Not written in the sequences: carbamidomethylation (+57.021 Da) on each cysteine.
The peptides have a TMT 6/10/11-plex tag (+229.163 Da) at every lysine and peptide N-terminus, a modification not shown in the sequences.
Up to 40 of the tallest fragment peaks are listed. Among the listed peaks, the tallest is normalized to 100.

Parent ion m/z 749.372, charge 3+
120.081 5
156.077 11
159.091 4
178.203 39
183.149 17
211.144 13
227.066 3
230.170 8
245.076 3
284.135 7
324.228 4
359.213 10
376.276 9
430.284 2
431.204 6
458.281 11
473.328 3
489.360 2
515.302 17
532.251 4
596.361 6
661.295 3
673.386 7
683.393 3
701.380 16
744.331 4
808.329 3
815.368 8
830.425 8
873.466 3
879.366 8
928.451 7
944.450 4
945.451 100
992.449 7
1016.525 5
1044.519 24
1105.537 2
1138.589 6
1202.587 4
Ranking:
1) EVGWEDVPIIAM(ox)ETFGAH: firm
Modified residues: oxidation on M12
Backbone bonds with an ion: 16 of 17
Source protein: L-serine dehydratase/L-threonine deaminase (Sds, Q8VBT2)
Position in protein: 182-199
Protein's organism: Mus musculus
Termini: one end was not made by the enzyme
Peak annotations: 120.081 imm F; 156.077 y(1); 159.091 imm W; 183.149 int(PI-CO); 211.144 int(PI); 227.066 int(ED-H2O); 230.170 cleaved tag; 245.076 int(ED); 284.135 y(3); 324.228 int(PII); 359.213 b(1); 430.284 a(2); 431.204 y(4); 458.281 b(2); 515.302 b(3); 532.251 y(5); 661.295 y(6); 673.386 a(4); 701.380 b(4); 744.331 y(7)-CH4SO; 808.329 y(7); 815.368 y(8)-CH4SO; 830.425 b(5); 879.366 y(8); 928.451 y(9)-CH4SO; 944.450 y(17)++; 945.451 b(6); 992.449 y(9); 1016.525 a(7); 1044.519 b(7); 1105.537 y(10); 1138.589 y(11)-CH4SO; 1202.587 y(11)

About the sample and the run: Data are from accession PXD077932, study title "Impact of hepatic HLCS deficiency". Sample: Mus musculus. Conditions of this sample: run type: fraction series; material: liver; genotype: Hlcs floxed; time: 24 h fasted; tmt mix: eGFP-injected control and iCre-injected Hlcs liver knockout; fraction: 15. Peptides were generated by digestion with trypsin. Fragmentation was carried out by HCD, with Orbitrap Fusion Lumos as the instrument.